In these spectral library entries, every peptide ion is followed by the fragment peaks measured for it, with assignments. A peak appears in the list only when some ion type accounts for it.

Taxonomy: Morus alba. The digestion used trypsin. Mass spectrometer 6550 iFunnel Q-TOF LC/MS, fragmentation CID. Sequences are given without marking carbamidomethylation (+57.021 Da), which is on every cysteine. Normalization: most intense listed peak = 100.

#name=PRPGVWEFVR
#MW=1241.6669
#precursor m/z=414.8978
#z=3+
peak_mz	rel_int	assignment
72.079	79.40	immonium V
159.089	100.00	immonium W
175.115	29.33	y1
254.159	52.67	b2
333.195	97.81	b3-H2O
408.236	40.59	b4
408.885	16.38	parent-H2O 3+
411.707	32.68	b7 2+
421.250	44.63	y3
507.297	64.89	b5
550.292	46.95	y4
693.378	23.27	b6
Probability correct: 99%